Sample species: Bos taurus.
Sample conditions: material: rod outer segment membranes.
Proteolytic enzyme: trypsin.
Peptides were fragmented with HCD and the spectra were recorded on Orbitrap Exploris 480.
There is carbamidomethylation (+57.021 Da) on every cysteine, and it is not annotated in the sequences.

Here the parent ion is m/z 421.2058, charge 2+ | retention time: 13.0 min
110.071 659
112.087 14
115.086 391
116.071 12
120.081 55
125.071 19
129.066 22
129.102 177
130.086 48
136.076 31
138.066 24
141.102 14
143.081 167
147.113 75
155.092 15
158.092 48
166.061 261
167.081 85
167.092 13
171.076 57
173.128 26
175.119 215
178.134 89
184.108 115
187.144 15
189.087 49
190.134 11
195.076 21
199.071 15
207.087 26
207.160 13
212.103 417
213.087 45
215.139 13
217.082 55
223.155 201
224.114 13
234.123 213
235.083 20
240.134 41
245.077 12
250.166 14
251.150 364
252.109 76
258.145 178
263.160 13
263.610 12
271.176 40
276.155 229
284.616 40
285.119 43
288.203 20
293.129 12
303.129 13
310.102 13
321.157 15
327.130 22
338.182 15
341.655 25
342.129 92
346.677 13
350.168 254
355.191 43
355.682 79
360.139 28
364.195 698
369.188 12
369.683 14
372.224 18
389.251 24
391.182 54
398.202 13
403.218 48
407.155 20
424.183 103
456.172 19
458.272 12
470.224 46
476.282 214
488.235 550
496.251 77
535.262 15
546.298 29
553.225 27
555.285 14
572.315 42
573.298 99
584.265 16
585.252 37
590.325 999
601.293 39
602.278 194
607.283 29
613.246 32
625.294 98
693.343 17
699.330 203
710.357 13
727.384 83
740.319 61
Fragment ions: y1 147.113, y2 276.155, y3 391.182, y4 488.235, y5 602.278, y6 699.330, y6(2+) 350.168, b2 143.081, b3 240.134, y1-H2O 129.102, y1-NH3 130.086, y2-H2O 258.145, y4-H2O 470.224, y5-H2O 584.265, y5-NH3 585.252, y5-NH3(2+) 293.129, y6-NH3(2+) 341.655, b2-H2O 125.071, a2 115.086, internal NPD 327.130, internal PDE 342.129, internal PNPD 424.183, internal NPDE 456.172, internal PNPDE 553.225
Interpretation: AAPNPDEK
Estimated confidence: 0.99
Modifications: none
Elemental formula: C35H56N10O14
Monoisotopic mass: 840.3977 Da
Mass error: -0.8 ppm
Intensity explained: 32%
Bond coverage: 6 of 7
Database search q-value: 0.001
Source protein: Syntaxin-1B (STX1B, P61267)
Position in protein: 62-69
Species: Bos taurus
Precursor neutral mass: 840.397 Da
Specificity: one end was not made by the enzyme
Residues whose order the peaks leave open: none